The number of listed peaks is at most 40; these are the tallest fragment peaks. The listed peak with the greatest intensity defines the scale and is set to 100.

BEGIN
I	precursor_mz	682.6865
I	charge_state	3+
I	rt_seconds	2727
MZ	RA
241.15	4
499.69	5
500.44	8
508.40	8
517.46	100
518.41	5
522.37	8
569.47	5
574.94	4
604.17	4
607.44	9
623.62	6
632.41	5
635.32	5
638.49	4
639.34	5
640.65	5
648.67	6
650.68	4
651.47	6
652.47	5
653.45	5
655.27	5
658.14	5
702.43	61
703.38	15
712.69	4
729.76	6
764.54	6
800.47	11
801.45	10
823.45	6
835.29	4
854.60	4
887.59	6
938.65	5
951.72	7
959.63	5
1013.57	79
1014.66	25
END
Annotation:
y10^2 517.46
b9 1013.57
b6 702.43
b9 M+1 1014.66
b6 M+1 703.38
y6 522.37
b4 500.44
y8 764.54
y12^2 623.62
b5-H2O 569.47
y7 635.32
y11^2 574.94
Peptide: TRLESDVPDLREIGSSGSK
Confidence in the match: 99%
Mods: none
Chemical formula: C84H144N26O33
Mass error: -0.6 ppm
Intensity explained: 67%

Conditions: The sample was sourced from Ovis aries. Granulosa cells lysed in SDS buffer; 50 µg protein run on SDS-PAGE, cut into 4 strips, in-gel reduced, alkylated, trypsin digested, C18 cleaned; nanoLC (C18, 90 min gradient) on LTQ Orbitrap Velos Pro, positive DDA top-20 CID. Conditions of this sample: strain: Ile-de-France; material: granulosa cells from preovulatory follicles; fraction: gel band 1. The protease here was trypsin. Instrument: LTQ Orbitrap Velos. MS2 resolution: low (0.5 m/z tolerance).